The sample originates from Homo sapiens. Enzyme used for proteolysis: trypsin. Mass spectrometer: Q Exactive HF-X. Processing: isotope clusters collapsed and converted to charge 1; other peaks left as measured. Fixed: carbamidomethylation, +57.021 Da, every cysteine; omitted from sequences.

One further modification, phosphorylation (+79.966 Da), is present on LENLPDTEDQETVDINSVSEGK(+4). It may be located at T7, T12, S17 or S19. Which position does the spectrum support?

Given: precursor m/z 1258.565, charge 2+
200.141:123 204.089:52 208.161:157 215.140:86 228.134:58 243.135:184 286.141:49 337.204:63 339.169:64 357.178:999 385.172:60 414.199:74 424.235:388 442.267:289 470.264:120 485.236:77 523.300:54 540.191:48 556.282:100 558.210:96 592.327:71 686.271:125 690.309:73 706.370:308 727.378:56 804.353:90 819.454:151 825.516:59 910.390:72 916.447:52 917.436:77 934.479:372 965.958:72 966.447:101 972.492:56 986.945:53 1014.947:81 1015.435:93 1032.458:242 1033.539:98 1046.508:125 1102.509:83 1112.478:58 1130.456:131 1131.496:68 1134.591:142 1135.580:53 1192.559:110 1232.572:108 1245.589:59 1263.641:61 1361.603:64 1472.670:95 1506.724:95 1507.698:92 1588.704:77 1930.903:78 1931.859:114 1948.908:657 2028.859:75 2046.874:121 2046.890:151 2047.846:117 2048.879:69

The peptide is LENLPDTEDQETVDINS(ph)VSEGK(+4), with the modification on S17. There is a fit between y4 at 424.235 and y5 at 523.300 and S17, and none between y4 at 424.235 and y5 at 523.300 and S19. Agreement with y7 at 804.353, y8 at 917.436 and y9 at 1032.458 is found for S17 but not for T12. y7 at 804.353, y9 at 1032.458 and y11 at 1232.572 can be explained by S17 but not by T7.

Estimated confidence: confident, 99%
Identified fragments: internal NL-28 (200.141) | y2 (208.161) | a2 (215.140) | internal NL (228.134) | b2 (243.135) | y3 (337.204) | b3-18 (339.169) | b3 (357.178) | y4 (424.235) | a4 (442.267) | b4 (470.264) | y5 (523.300) | internal PDTED (558.210) | y6-98 (592.327) | y6 (690.309) | y7-98 (706.370) | y7 (804.353) | y8-98 (819.454) | y8 (917.436) | y9-98 (934.479) | y18-18^2 (1014.947) | y9-17 (1015.435) | y9 (1032.458) | y10-98 (1033.539) | y11-98 (1134.591) | y11 (1232.572) | y12-98 (1263.641) | y12 (1361.603) | y13-17 (1472.670) | y14-98 (1506.724) | y18-98 (1948.908) | y18-18 (2028.859) | y18 (2046.874)